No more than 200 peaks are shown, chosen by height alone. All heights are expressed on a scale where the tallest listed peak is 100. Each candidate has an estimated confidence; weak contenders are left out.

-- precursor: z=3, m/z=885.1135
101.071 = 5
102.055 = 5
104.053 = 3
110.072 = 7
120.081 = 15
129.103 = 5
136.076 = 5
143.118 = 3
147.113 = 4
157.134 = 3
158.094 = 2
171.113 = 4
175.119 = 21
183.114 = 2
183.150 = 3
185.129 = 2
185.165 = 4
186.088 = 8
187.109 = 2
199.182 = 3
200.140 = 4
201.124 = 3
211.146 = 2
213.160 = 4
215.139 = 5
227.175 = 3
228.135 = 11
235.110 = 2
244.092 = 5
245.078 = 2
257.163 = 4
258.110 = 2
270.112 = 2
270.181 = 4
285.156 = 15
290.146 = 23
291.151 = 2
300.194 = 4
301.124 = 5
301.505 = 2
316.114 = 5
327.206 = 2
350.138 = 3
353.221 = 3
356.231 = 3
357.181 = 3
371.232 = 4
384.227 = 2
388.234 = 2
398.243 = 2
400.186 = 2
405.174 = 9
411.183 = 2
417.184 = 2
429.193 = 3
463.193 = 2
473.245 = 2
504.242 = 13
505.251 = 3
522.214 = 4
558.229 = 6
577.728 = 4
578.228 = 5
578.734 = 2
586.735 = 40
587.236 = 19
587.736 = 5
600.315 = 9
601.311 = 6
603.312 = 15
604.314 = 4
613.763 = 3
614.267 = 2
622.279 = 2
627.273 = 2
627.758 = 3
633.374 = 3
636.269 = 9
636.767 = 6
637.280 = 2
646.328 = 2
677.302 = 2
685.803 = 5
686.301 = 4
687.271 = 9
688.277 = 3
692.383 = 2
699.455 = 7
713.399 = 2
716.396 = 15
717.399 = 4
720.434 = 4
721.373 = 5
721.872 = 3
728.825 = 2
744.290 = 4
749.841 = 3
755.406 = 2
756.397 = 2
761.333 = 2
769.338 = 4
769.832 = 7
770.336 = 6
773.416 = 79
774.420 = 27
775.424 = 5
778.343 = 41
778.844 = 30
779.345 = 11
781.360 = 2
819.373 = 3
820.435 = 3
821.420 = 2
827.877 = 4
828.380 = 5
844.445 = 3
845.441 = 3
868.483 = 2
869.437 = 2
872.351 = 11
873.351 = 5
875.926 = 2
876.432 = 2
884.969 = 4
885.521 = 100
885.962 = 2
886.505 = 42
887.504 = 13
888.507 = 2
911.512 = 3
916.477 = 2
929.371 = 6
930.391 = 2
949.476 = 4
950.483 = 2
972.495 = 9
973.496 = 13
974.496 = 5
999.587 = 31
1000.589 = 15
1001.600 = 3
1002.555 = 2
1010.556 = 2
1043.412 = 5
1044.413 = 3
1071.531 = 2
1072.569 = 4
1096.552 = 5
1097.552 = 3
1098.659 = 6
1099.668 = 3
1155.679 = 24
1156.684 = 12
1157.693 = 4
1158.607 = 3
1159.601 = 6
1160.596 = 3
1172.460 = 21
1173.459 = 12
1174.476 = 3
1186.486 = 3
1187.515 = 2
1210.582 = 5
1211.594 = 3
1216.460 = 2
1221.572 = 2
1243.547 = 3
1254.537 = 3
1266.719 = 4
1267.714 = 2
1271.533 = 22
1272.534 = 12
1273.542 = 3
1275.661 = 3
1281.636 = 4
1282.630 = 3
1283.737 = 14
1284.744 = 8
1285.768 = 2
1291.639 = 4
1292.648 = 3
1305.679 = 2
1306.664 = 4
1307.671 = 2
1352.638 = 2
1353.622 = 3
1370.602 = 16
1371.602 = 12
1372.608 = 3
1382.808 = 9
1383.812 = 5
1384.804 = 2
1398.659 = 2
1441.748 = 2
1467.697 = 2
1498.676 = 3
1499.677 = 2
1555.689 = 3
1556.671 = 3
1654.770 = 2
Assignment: HYQEEGQGNEVVQGVLLGLVVDDR
Chance of being right: 99%
PTMs: none; Monoisotopic mass: 2652.3144 Da; Matched intensity: 64%; Protein: Eukaryotic translation initiation factor 3 subunit H (EIF3H, Q5ZLE6); Order taken from the database: H1-Q3
Ion assignments:
  175.119 y1
  290.146 y2
  405.174 y3
  504.242 y4
  603.312 y5
  716.396 y6
  773.416 y7
  999.587 y9
  1098.659 y10
  1155.679 y11
  1283.737 y12
  1382.808 y13
  429.193 b3
  558.229 b4
  687.271 b5
  744.290 b6
  872.351 b7
  929.371 b8
  1043.412 b9
  522.214 b9++
  1172.460 b10
  586.735 b10++
  1271.533 b11
  636.269 b11++
  1370.602 b12
  685.803 b12++
  1498.676 b13
  749.841 b13++
  1555.689 b14
  778.343 b14++
  1654.770 b15
  827.877 b15++
  158.094 y1-NH3
  755.406 y7-H2O
  756.397 y7-NH3
  868.483 y8-H2O
  1266.719 y12-NH3
  633.374 y12-H2O++
  411.183 b3-H2O
  577.728 b10-H2O++
  578.228 b10-NH3++
  627.273 b11-H2O++
  627.758 b11-NH3++
  769.338 b14-H2O++
  769.832 b14-NH3++
  819.373 b15-NH3++
  143.118 LG-CO internal
  171.113 LG internal
  185.165 VL-CO internal
  186.088 GQ internal
  199.182 LL-CO internal
  200.140 VQ-CO internal
  213.160 VL internal
  227.175 LL internal
  228.135 VQ internal
  244.092 NE internal
  258.110 QE internal
  270.181 GVL internal
  285.156 VQG internal
  316.114 EEG internal
  327.206 VVQ internal
  384.227 VVQG internal
  398.243 QGVL internal
  400.186 GNEV internal
  101.071 imm(Q)
  102.055 imm(E)
  110.072 imm(H)
  136.076 imm(Y)
  291.151 y2 isotope
  578.734 b10-NH3++ isotope
  587.236 b10++ isotope
  587.736 b10++ 2nd isotope
  604.314 y5 isotope
  636.767 b11++ isotope
  686.301 b12++ isotope
  688.277 b5 isotope
  717.399 y6 isotope
  770.336 b14-NH3++ isotope
  774.420 y7 isotope
  775.424 y7 2nd isotope
  778.844 b14++ isotope
  779.345 b14++ 2nd isotope
  828.380 b15++ isotope
  873.351 b7 isotope
  1000.589 y9 isotope
  1001.600 y9 2nd isotope
  1044.413 b9 isotope
  1099.668 y10 isotope
  1156.684 y11 isotope
  1157.693 y11 2nd isotope
  1173.459 b10 isotope
  1267.714 y12-NH3 isotope
  1272.534 b11 isotope
  1273.542 b11 2nd isotope
  1284.744 y12 isotope
  1371.602 b12 isotope
  1372.608 b12 2nd isotope
  1383.812 y13 isotope
  1384.804 y13 2nd isotope
  1499.677 b13 isotope

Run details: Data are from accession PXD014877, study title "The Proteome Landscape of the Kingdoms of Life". Sample details: organism: Gallus gallus; fraction: high-pH fraction 7. Protein cleavage by trypsin. Measured on Q Exactive (HCD).